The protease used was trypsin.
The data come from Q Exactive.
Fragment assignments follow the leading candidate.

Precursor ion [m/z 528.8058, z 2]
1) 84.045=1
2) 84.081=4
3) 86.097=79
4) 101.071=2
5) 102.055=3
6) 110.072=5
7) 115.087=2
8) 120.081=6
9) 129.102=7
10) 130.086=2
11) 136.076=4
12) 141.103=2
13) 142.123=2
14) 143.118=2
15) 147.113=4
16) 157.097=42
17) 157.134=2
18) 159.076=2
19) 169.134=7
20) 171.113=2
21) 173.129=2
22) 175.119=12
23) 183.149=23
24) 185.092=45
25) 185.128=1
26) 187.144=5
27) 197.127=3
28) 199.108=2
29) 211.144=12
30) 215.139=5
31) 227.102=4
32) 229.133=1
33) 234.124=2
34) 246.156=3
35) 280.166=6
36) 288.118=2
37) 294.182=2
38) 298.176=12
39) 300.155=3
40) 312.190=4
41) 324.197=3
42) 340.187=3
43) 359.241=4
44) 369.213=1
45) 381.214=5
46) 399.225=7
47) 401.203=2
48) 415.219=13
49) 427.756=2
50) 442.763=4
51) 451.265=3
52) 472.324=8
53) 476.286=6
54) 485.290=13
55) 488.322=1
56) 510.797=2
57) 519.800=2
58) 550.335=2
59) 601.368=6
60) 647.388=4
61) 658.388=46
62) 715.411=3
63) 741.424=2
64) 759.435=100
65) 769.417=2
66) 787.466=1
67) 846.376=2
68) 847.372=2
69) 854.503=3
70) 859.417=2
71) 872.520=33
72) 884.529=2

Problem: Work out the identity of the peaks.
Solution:
175.12,y1 +R
246.16,y2 +A
359.24,y3 +I
472.32,y4 +I
601.37,y5 +Q(+0.98)
658.39,y6 +G
759.44,y7 +T
872.52,y8 +I
485.29,y9^2+ +P
185.09,b2 +SP
298.18,b3 +I
399.23,b4 +T
229.13,y2-NH3
741.42,y7-H2O
854.50,y8-H2O
427.76,y8-H2O^2+
476.29,y9-H2O^2+
280.17,b3-H2O
381.21,b4-H2O
157.10,a2
519.80,precursor-H2O^2+
157.13,int(IA-CO)
159.08,int(TG)
183.15,int(PI-CO)
185.13,int(IA)
187.14,int(IT-CO)
197.13,int(IT-H2O)
211.14,int(PI)
215.14,int(IT)
288.12,int(TGQ(+0.98))
294.18,int(PIT-H2O)
300.16,int(GQ(+0.98)I)
312.19,int(PIT)
369.21,int(PITG)
401.20,int(ITGQ(+0.98))
86.10,imm. L/I

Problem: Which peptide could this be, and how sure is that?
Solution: SPITGQ(+0.98)IIAR (confidence 0.99)

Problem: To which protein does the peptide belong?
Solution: aldehyde dehydrogenase (NAD(+)) (F7D13_05380, A0ABX6EHR9, Methylocystis rosea), residues 37 to 46.

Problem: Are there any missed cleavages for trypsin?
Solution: No site was missed.

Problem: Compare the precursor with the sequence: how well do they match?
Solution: Compared with the calculated m/z (528.8060), the error amounts to -0.4 ppm.

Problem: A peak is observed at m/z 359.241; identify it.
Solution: m/z 359.241: y3, the last 3 residues (IAR), charge 1+.